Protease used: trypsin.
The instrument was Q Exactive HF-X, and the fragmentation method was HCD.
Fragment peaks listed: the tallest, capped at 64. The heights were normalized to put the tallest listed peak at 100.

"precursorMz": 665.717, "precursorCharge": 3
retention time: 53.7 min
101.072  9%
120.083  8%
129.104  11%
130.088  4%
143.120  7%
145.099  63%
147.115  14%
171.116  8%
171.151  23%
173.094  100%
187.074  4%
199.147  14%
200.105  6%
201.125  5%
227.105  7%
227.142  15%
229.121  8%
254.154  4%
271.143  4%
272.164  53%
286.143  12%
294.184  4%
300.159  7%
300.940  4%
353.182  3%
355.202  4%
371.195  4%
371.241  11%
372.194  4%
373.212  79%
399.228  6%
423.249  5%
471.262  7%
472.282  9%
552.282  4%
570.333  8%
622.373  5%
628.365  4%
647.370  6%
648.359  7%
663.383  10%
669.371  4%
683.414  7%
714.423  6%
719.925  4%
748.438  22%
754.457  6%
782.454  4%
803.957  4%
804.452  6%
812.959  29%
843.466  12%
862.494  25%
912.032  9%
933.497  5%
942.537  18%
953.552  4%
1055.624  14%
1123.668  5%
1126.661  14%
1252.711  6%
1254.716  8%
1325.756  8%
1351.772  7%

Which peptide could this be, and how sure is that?
TAVVEGLAQAIVENKVPEK 99%

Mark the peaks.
{"147.115": "y1+ +K", "373.212": "y3+ +PE", "472.282": "y4+ +V", "714.423": "y6+ +NK", "843.466": "y7+ +E", "942.537": "y8+ +V", "1055.624": "y9+ +I", "1126.661": "y10+ +A", "1254.716": "y11+ +Q", "1325.756": "y12+ +A", "663.383": "y12++", "719.925": "y13++ +L", "748.438": "y14++ +G", "812.959": "y15++ +E", "862.494": "y16++ +V", "912.032": "y17++ +V", "173.094": "b2+ +TA", "272.164": "b3+ +V", "129.104": "y1-H2O+", "130.088": "y1-NH3+", "355.202": "y3-H2O+", "803.957": "y15-H2O++", "804.452": "y15-NH3++", "254.154": "b3-H2O+", "145.099": "a2+", "143.120": "int(AV-CO)", "171.116": "int(AV)", "171.151": "int(VV-CO)", "187.074": "int(EG)", "199.147": "int(VV)", "200.105": "int(AQ)", "201.125": "int(VE-CO)", "227.105": "int(PE)", "229.121": "int(VE)", "271.143": "int(AQA)", "286.143": "int(VEG)", "300.159": "int(EGL)", "371.195": "int(EGLA)", "372.194": "int(ENK)", "399.228": "int(AVVE)", "471.262": "int(VENK)", "101.072": "immonium Q"}

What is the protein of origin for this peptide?
ATP-dependent Clp protease ATP-binding subunit (KII88_03160, A0AB35FY37, Leuconostoc gelidum), residues 105 to 123 (not unique: other genes encoding it, 2).